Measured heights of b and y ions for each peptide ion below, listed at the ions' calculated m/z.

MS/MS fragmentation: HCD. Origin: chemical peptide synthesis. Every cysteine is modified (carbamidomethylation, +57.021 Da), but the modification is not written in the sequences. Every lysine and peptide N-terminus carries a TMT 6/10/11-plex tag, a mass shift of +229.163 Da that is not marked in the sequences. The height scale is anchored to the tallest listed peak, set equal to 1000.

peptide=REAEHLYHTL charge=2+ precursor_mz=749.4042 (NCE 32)
233.150	60 "y2"
370.208	460 "y3"
386.271	50 "b1"
426.730	150 "b5++"
483.272	300 "b6++"
533.272	140 "y4"
564.804	520 "b7++"
633.333	1000 "b8++"
646.356	50 "y5"
683.857	370 "b9++"
715.394	190 "b4"
783.415	80 "y6"
852.453	190 "b5"
965.537	300 "b6"
1128.600	600 "b7"

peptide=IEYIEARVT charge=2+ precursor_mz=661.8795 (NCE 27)
120.066	10 "y1"
219.134	40 "y2"
343.254	240 "b1"
375.235	20 "y3"
446.272	1000 "y4"
472.297	230 "b2"
552.816	920 "b7++"
575.315	50 "y5"
602.350	540 "b8++"
635.360	180 "b3"
688.399	60 "y6"
748.444	240 "b4"
851.462	200 "y7"
877.487	950 "b5"
948.524	70 "b6"
980.505	270 "y8"

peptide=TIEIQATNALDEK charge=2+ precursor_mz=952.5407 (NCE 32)
331.218	390 "b1"
376.276	440 "y1"
444.302	340 "b2"
505.318	1000 "y2"
573.345	950 "b3"
620.345	270 "y3"
686.429	470 "b4"
733.429	190 "y4"
804.466	170 "y5"
814.487	490 "b5"
885.524	320 "b6"
918.509	210 "y6"
986.572	200 "b7"
1019.557	350 "y7"
1090.594	380 "y8"
1100.615	150 "b8"
1171.652	190 "b9"
1218.653	370 "y9"
1284.736	100 "b10"
1331.737	280 "y10"
1399.763	360 "b11"
1460.779	180 "y11"
1528.806	80 "b12"
1573.864	130 "y12"

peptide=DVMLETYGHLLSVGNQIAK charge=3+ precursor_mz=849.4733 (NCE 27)
376.276	290 "y1"
447.313	410 "y2"
560.397	250 "y3"
638.316	970 "b9++"
688.456	120 "y4"
694.858	990 "b10++"
751.400	900 "b11++"
794.916	430 "b12++"
802.498	190 "y5"
844.450	1000 "b13++"
859.520	910 "y6"
872.961	240 "b14++"
929.982	110 "b15++"
958.588	220 "y7"
994.011	310 "b16++"
1045.620	490 "y8"
1050.553	130 "b17++"
1086.072	90 "b18++"
1138.565	210 "b8"
1158.704	270 "y9"

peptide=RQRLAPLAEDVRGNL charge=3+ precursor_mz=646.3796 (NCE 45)
132.102	40 "y1"
193.639	20 "b1++"
257.669	20 "b2++"
335.719	190 "b3++"
386.271	150 "b1"
392.261	90 "b4++"
427.780	60 "b5++"
459.267	260 "y4"
476.306	60 "b6++"
514.330	130 "b2"
532.848	140 "b7++"
558.336	1000 "y5"
568.367	120 "b8++"
632.888	140 "b9++"
670.431	30 "b3"
673.363	120 "y6"
690.401	660 "b10++"
739.936	60 "b11++"
802.405	120 "y7"
873.442	200 "y8"
986.527	100 "y9"
1083.579	120 "y10"
1154.616	60 "y11"
1267.700	30 "y12"

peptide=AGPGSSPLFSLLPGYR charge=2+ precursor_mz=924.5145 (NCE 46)
175.119	700 "y1"
301.207	1000 "b1"
338.182	90 "y2"
358.229	710 "b2"
395.204	60 "y3"
455.282	50 "b3"
492.257	850 "y4"
512.303	330 "b4"
599.335	440 "b5"
605.341	200 "y5"
686.367	870 "b6"
697.377	20 "y13++"
718.425	120 "y6"
783.420	30 "b7"
805.457	110 "y7"
896.504	380 "b8"
952.525	90 "y8"
1043.572	100 "b9"
1065.609	20 "y9"
1130.604	90 "b10"
1162.662	140 "y10"
1249.694	40 "y11"
1336.726	20 "y12"
1393.747	20 "y13"
1490.800	30 "y14"
1547.822	30 "y15"
1673.910	20 "b15"

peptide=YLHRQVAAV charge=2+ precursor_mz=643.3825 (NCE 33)
118.086	1 "y1"
189.123	2 "y2"
260.160	1 "y3"
393.234	12 "b1"
400.242	10 "b4++"
464.272	9 "b5++"
506.318	8 "b2"
513.806	15 "b6++"
549.325	30 "b7++"
584.843	35 "b8++"
643.377	1000 "b3"
780.448	8 "y7"
799.478	2 "b4"
893.532	12 "y8"

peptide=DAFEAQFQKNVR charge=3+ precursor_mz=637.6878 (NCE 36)
175.119	430 "y1"
274.187	60 "y2"
345.197	340 "b1"
373.248	40 "y4++"
388.230	160 "y3"
416.234	260 "b2"
510.811	80 "y6++"
563.303	470 "b3"
574.841	50 "y7++"
610.359	520 "y8++"
674.880	100 "y9++"
692.345	1000 "b4"
745.488	70 "y4"
748.415	290 "y10++"
762.417	240 "b9++"
763.382	490 "b5"
783.933	660 "y11++"
819.438	410 "b10++"
868.972	550 "b11++"
873.547	130 "y5"
891.441	540 "b6"
1020.615	220 "y6"
1038.509	130 "b7"
1148.674	80 "y7"
1166.568	70 "b8"
1219.711	140 "y8"
1348.753	80 "y9"

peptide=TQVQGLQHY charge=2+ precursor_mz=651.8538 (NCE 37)
319.140	490 "y2"
331.218	100 "b1"
447.199	20 "y3"
459.276	400 "b2"
558.345	380 "b3"
561.317	30 "b8++"
617.304	30 "y5"
686.403	400 "b4"
743.425	1000 "b5"
856.509	580 "b6"
984.568	450 "b7"

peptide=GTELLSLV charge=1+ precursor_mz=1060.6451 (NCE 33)
231.170	10 "y2"
287.192	60 "b1"
388.239	120 "b2"
517.282	800 "b3"
630.366	1000 "b4"
743.450	890 "b5"
830.482	720 "b6"
943.566	250 "b7"

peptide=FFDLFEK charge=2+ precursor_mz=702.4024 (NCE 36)
376.276	380 "y1"
377.239	330 "b1"
505.318	170 "y2"
524.307	150 "b2"
639.334	1000 "b3"
652.387	290 "y3"
752.418	200 "b4"
765.471	710 "y4"
880.498	210 "y5"
899.486	160 "b5"
1027.566	290 "y6"
1028.529	210 "b6"